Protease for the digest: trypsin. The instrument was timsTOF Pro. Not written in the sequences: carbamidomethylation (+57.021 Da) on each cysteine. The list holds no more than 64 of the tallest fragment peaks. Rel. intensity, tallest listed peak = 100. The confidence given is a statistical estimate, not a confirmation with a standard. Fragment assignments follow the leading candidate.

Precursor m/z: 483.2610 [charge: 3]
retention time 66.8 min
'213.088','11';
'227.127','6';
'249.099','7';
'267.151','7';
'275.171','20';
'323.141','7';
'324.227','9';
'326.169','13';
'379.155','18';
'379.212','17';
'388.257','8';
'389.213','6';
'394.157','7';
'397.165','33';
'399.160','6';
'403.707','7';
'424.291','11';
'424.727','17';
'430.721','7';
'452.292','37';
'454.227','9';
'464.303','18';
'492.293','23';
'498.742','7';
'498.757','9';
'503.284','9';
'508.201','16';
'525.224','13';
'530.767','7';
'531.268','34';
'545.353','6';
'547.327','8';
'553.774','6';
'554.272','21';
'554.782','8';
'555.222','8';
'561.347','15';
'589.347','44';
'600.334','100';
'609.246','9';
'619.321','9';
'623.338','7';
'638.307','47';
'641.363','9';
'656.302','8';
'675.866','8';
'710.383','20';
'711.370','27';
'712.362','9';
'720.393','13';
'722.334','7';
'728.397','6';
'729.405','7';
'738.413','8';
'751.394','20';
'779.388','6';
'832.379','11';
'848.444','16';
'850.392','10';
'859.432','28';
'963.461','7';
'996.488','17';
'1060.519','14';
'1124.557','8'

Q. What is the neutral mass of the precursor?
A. Applying (m/z − 1.00728) × 3 yields 1446.761 Da.

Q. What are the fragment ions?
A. 275.171 (y3 +AGK), 388.257 (y4 +L), 503.284 (y5 +D), 600.334 (y6 +P), 728.397 (y7 +Q), 859.432 (y8 +M), 996.488 (y9 +H), 498.757 (y9(2+)), 1124.557 (y10 +Q), 619.321 (y11(2+) +I), 675.866 (y12(2+) +L), 324.227 (b3 +PLI), 452.292 (b4 +Q), 589.347 (b5 +H), 720.393 (b6 +M), 848.444 (b7 +Q), 424.727 (b7(2+)), 1060.519 (b9 +PD), 530.767 (b9(2+)), 710.383 (y7-18), 711.370 (y7-17), 553.774 (y10-18(2+)), 554.272 (y10-17(2+)), 424.291 (a4), 213.088 (int PD), 326.169 (int PDL), 379.212 (int IQH), 397.165 (int QHM), 454.227 (int QPDL), 492.293 (int LIQH), 525.224 (int QHMQ)

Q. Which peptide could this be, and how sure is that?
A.
* PLIQHMQPDLAGK | 99%

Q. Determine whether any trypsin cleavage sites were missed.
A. No site was missed.

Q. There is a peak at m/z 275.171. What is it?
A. The m/z 275.171 peak is y3, meaning the last 3 residues (AGK), charge 1+.

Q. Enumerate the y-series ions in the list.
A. y3, y4, y5, y6, y7, y8, y9, y10, y11 and y12.